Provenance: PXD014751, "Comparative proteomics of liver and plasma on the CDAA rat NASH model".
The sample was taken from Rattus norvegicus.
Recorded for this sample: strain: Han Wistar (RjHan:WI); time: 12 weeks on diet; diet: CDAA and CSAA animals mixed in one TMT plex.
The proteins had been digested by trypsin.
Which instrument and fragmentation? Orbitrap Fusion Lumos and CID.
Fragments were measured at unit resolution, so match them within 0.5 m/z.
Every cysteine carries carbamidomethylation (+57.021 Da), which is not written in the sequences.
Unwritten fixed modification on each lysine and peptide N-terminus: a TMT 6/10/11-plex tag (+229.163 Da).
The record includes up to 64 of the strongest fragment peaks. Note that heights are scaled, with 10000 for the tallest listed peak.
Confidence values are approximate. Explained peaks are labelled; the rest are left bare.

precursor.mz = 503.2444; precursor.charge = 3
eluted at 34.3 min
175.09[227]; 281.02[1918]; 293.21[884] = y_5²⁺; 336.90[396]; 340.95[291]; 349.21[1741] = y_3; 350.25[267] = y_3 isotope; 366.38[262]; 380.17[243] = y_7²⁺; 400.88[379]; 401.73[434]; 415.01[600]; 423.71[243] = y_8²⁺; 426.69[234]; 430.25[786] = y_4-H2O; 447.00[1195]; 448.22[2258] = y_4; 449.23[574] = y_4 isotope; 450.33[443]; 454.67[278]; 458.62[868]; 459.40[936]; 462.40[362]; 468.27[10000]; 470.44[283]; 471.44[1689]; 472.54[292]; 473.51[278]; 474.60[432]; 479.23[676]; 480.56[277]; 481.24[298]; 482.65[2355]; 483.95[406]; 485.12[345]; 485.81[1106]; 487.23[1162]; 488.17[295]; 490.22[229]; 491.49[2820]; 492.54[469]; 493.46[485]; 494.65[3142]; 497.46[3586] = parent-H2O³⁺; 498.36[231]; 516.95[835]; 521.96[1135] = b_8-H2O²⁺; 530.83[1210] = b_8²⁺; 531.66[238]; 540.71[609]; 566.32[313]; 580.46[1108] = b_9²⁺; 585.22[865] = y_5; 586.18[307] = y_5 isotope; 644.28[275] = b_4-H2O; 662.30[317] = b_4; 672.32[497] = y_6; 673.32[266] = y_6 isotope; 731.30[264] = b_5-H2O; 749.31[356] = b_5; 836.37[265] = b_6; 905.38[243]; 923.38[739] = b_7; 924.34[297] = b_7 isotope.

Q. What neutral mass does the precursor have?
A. The calculation (m/z − 1.00728) × 3 returns 1506.711 Da.

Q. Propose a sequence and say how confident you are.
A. EESSSSSHVSSR
Reliability: 99%

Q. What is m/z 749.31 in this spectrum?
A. You are looking at b_5 at m/z 749.31, which corresponds to the first 5 residues (EESSS), charge 1+.

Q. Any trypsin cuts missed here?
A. None.

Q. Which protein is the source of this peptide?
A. Transcription elongation factor A protein 1 (Tcea1, Q4KLL0), residues 105 to 116.

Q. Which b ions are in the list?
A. b4, b5, b6, b7, b8 and b9.